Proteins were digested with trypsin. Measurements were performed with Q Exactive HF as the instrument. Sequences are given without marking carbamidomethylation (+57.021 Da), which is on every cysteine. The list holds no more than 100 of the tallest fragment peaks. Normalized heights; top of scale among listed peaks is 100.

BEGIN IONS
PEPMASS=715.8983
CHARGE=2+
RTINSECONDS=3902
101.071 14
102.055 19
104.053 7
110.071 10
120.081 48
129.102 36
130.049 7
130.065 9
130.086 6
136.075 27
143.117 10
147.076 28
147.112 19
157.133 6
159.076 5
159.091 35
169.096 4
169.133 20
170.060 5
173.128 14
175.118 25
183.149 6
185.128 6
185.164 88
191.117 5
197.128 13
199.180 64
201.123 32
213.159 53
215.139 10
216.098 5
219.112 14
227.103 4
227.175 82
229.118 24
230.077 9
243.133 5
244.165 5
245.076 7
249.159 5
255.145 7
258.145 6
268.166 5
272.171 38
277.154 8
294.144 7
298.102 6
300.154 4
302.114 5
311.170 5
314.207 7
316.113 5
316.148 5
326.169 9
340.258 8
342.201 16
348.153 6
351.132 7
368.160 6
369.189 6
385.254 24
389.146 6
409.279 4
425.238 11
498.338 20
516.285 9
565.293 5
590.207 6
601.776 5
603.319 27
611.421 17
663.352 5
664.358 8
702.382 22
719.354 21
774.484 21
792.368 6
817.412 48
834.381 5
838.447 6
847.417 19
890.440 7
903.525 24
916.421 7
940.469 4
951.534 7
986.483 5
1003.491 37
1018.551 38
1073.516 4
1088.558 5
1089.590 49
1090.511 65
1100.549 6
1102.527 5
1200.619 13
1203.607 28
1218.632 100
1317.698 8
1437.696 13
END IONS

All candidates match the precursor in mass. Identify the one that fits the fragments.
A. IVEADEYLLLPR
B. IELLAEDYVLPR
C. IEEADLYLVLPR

Choose A, IVEADEYLLLPR. The b and y ions that match come to 13 for A, 5 for B and 6 for C.

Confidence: 0.99
Matched peaks:
immonium E	102.055
immonium Y	136.075
y1	175.118
a2	185.164
b2	213.159
y2-NH3	255.145
y2	272.171
EAD-H2O internal	298.102
VEA internal	300.154
a3	314.207
EAD internal	316.113
LLL internal	340.258
b3	342.201
y3	385.254
y4	498.338
y5	611.421
y6	774.484
y7	903.525
y8	1018.551
y9	1089.590
y10-H2O	1200.619
y10	1218.632
y11	1317.698